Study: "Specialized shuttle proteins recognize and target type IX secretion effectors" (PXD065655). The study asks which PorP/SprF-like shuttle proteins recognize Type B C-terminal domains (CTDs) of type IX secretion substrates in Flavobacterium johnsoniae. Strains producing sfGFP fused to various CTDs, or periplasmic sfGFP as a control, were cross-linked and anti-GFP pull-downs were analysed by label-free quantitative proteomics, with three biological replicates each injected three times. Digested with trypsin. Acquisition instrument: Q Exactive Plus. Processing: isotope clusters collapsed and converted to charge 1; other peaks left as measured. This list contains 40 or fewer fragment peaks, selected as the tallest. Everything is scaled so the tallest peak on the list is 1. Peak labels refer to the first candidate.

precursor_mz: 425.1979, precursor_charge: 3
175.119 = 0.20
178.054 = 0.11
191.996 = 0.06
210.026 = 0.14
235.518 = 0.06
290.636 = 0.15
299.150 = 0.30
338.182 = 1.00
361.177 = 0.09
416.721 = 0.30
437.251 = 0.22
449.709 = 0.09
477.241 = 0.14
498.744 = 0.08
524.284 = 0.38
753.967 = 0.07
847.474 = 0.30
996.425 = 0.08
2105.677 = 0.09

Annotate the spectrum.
[(175.12, "y1+"), (338.18, "y2+"), (437.25, "y3+"), (498.74, "y9++"), (524.28, "y4+")]

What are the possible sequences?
{"NYKGDGDSVYR": "99%"}

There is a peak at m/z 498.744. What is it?
m/z 498.744 corresponds to y9++, i.e. the last 9 residues (KGDGDSVYR), charge 2+.

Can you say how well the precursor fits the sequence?
Calc. m/z 425.1984, error -1.3 ppm.